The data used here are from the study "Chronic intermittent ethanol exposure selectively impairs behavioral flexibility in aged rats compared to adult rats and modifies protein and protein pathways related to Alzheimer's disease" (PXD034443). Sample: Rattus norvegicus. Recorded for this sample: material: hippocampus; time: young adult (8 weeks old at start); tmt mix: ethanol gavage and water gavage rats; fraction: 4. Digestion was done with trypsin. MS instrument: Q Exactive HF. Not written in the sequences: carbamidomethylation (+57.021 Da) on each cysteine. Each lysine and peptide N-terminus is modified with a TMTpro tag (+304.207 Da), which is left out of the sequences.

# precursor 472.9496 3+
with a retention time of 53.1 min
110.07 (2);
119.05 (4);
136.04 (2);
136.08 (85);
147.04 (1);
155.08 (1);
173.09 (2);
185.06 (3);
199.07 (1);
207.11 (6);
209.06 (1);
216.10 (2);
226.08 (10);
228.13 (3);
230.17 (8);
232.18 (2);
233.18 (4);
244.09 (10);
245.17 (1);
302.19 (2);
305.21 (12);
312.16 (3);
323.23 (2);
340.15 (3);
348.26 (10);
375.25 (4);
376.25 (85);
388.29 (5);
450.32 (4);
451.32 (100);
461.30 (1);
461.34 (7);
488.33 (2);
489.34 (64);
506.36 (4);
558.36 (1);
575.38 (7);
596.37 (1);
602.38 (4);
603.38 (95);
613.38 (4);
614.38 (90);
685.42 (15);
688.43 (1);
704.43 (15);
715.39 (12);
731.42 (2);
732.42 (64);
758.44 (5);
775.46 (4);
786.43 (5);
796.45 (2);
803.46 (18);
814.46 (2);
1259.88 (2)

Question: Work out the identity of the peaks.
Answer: immonium Y at 136.08, internal NE-CO at 216.10, internal NE-H2O at 226.08, internal IN at 228.13, internal NE at 244.09, intact tag at 305.21, a_1+ at 348.26, b_1+ at 376.25, y_1+ at 451.32, a_2+ at 461.34, b_2+ at 489.34, a_3+ at 575.38, y_2-H2O+ at 596.37, b_3+ at 603.38, y_2+ at 614.38, y_3+ at 685.42, a_4+ at 704.43, b_4-NH3+ at 715.39, b_4+ at 732.42, a_5+ at 775.46, b_5-NH3+ at 786.43, y_4-H2O+ at 796.45, b_5+ at 803.46, y_4+ at 814.46

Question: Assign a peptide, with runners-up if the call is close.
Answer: AINEAYK
How sure: 99%

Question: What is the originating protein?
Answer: Annexin A6 (Anxa6, P48037), residues 472 to 478 (shared; other genes: 1).

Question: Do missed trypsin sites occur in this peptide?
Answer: Missed cleavages: none.

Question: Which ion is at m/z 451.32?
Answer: The identity of the m/z 451.32 peak is y_1+: the last residue (K), charge 1+.